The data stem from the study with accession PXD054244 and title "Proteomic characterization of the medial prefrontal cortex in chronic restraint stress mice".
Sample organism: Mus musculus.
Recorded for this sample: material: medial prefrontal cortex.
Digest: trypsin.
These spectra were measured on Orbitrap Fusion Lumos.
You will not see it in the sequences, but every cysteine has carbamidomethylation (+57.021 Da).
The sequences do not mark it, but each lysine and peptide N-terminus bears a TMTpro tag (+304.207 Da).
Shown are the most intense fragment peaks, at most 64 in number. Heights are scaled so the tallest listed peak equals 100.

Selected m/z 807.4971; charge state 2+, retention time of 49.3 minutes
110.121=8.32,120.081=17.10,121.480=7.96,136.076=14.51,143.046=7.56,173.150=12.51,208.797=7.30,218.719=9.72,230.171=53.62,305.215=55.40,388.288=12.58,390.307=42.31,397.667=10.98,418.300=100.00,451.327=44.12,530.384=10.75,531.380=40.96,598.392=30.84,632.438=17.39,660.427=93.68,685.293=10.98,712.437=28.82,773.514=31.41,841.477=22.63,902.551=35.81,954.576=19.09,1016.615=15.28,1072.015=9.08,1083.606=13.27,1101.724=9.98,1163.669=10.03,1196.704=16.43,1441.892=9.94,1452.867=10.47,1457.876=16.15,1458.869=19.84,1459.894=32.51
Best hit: LIEIENFK (prob. 99%)
Modifications: only the fixed ones
Matched intensity: 70%
Bond coverage: 7 of 7
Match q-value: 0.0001
Precursor neutral mass: 1612.980 Da
Order not shown by the fragments: none
Annotation: Imm-F at 120.081; whole tag at 305.215; a1 at 390.307; b1 at 418.300; y1 at 451.327; b2 at 531.380; y2 at 598.392; a3 at 632.438; b3 at 660.427; y3 at 712.437; b4 at 773.514; y4 at 841.477; b5 at 902.551; y5 at 954.576; b6 at 1016.615; y6 at 1083.606; b7 at 1163.669; y7 at 1196.704